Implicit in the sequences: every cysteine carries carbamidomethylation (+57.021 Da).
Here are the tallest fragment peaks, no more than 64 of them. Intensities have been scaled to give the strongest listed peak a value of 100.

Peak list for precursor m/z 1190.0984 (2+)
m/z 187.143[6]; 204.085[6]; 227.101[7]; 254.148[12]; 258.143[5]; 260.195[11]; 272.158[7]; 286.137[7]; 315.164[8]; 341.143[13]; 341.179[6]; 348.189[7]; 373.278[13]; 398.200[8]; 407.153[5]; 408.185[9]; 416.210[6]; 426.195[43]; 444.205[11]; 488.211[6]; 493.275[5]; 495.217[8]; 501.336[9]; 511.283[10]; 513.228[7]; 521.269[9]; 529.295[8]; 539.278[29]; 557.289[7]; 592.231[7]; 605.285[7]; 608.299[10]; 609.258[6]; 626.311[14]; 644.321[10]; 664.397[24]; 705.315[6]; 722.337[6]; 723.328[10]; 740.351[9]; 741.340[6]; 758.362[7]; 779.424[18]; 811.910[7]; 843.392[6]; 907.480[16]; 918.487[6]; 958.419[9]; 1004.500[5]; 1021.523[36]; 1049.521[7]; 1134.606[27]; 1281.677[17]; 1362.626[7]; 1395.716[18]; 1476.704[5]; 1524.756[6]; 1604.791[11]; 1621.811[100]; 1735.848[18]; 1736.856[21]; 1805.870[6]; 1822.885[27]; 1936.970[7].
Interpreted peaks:
| m/z | ion |
|---|---|
| 260.195 | y2 |
| 373.278 | y3 |
| 501.336 | y4 |
| 664.397 | y5 |
| 779.424 | y6 |
| 907.480 | y7 |
| 1021.523 | y8 |
| 1134.606 | y9 |
| 1281.677 | y10 |
| 1395.716 | y11 |
| 1524.756 | y12 |
| 1621.811 | y13 |
| 1735.848 | y14 |
| 1822.885 | y15 |
| 286.137 | b3 |
| 444.205 | b5 |
| 557.289 | b6 |
| 644.321 | b7 |
| 758.362 | b8 |
| 1004.500 | y8-NH3 |
| 1604.791 | y13-NH3 |
| 1805.870 | y15-NH3 |
| 426.195 | b5-H2O |
| 539.278 | b6-H2O |
| 626.311 | b7-H2O |
| 740.351 | b8-H2O |
| 741.340 | b8-NH3 |
| 258.143 | a3 |
| 416.210 | a5 |
| 529.295 | a6 |
| 227.101 | int. PE |
| 254.148 | int. LGT-H2O |
| 272.158 | int. LGT |
| 315.164 | int. LSN |
| 341.143 | int. NPE |
| 407.153 | int. QDY |
| 488.211 | int. PENF |
| 1736.856 | y14 isotope |
Matches:
* DGLGTLSNPENFLNQDYQLLK: 99%
Modifications: none | Theoretical neutral mass: 2378.1754 Da | Backbone bonds with an ion: 16 of 20 | Taxon: Sparus aurata | Order taken from the database: D1-L3, G4-T5, L20-K21

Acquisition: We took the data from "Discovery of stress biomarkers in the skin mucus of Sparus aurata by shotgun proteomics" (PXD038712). The sample is from Sparus aurata. The sample: material: skin mucus; treatment: hypoxia. Protease used: trypsin. The instrument used was Q Exactive.